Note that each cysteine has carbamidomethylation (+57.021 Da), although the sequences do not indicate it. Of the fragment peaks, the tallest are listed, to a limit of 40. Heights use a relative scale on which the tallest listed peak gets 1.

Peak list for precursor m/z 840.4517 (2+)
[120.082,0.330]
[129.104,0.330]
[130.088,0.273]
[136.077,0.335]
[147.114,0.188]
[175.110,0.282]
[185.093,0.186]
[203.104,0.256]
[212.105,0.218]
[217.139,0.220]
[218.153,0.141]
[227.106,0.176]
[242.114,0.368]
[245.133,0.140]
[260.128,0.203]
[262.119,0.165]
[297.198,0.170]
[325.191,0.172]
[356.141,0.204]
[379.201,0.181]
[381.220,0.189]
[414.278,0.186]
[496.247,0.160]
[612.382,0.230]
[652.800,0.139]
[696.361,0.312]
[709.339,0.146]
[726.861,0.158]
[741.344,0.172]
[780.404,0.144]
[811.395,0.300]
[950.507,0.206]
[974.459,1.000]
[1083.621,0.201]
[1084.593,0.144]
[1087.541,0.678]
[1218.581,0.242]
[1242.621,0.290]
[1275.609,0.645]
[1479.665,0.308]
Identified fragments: 147.114 = y1 +K | 780.404 = y7 | 950.507 = y9 +GI | 1242.621 = y11 +YE | 212.105 = b3 +GGP | 325.191 = b4 +L | 129.104 = y1-H2O | 130.088 = y1-NH3 | 136.077 = immonium Y
Possible sequences: {"GGPLLYEGISLTMNSK": "85%"}
Elemental formula: C74H122N18O24S; Monoisotopic mass: 1678.8600 Da; Cleavages seen: 6 of 15; Residues the ladder does not order: G1-P3, Y6-E7, G8-I9, S10-S15

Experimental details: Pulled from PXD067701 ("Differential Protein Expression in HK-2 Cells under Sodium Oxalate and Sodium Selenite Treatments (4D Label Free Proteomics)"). Species of origin: Homo sapiens. Proteins were cut into peptides with trypsin. Acquired on Q Exactive with HCD.